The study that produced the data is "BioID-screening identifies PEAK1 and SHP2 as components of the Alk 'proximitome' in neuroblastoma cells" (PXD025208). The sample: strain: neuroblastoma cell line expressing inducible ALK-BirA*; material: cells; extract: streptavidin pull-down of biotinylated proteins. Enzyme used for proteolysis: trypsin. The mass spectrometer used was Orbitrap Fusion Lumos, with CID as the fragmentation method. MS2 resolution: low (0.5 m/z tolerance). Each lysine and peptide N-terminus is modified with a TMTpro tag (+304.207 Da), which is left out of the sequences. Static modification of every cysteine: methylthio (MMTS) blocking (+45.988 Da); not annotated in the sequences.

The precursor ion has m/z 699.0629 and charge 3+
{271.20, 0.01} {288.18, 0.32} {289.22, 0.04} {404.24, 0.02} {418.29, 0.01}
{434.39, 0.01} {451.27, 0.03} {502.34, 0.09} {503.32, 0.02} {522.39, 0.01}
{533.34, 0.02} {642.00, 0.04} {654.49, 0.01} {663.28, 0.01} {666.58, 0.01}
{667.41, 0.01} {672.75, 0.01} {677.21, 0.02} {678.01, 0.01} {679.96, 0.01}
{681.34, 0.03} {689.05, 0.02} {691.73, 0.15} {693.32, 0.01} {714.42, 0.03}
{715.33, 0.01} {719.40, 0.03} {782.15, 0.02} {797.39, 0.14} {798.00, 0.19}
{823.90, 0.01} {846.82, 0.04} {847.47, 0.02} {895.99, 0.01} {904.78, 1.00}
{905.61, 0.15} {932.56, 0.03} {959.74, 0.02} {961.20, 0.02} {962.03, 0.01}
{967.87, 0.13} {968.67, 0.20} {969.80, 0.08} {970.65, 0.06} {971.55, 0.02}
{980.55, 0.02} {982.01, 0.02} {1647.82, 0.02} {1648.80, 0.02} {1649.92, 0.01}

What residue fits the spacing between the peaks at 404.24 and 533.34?
Taking the difference yields 129.10, in agreement with glutamate (E), residue mass 129.04.

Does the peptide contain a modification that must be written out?
No, there is none to report.

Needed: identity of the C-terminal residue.
Arginine (R).

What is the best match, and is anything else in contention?
VEGEMKVPDVDIR (0.99)

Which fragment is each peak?
| m/z | ion |
|---|---|
| 288.18 | y2 |
| 404.24 | b1 |
| 502.34 | y4 |
| 503.32 | y4 isotope |
| 533.34 | b2 |
| 642.00 | b6 2+ |
| 691.73 | b7 2+ |
| 714.42 | y6 |
| 715.33 | y6 isotope |
| 719.40 | b4 |
| 797.39 | b9 2+ |
| 904.78 | b11 2+ |
| 961.20 | b12 2+ |